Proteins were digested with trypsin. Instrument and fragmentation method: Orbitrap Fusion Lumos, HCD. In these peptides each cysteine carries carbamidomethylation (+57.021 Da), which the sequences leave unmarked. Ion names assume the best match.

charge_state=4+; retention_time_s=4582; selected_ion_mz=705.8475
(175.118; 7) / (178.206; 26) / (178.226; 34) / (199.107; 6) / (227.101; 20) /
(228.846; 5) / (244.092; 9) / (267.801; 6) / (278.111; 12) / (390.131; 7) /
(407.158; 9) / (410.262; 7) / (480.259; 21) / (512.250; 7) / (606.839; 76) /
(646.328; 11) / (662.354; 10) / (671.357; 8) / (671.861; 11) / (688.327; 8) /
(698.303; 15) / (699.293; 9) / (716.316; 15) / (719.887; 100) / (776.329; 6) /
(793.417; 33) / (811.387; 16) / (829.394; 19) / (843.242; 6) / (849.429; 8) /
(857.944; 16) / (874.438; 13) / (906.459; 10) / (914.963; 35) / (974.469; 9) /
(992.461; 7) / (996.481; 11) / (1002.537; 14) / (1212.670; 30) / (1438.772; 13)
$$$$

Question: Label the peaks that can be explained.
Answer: y1 +R at 175.118; y4 +K[GG]ND at 646.328; y6 +LD at 874.438; y7 +K at 1002.537; y9 +PI at 1212.670; y9++ at 606.839; y10++ +E at 671.357; y11 +P at 1438.772; y11++ at 719.887; y11+++ at 480.259; y12++ +F at 793.417; y13++ +E at 857.944; y14++ +N at 914.963; y15++ +Y at 996.481; b6 at 716.316; b7 +L at 829.394; b8 +Y at 992.461; y10-H2O++ at 662.354; y13-NH3++ at 849.429; y14-NH3++ at 906.459; b6-H2O at 698.303; b6-NH3 at 699.293; b7-H2O at 811.387; internal PE-CO at 199.107; internal PE at 227.101; internal NE at 244.092; internal YN at 278.111; internal YNE at 407.158; y10++ 13C at 671.861

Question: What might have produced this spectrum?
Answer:
- QETEVELYNEFPEPIKLDK[GG]NDR	99%

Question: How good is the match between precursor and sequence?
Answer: Calculation gives m/z 705.8476, hence an error of -0.2 ppm.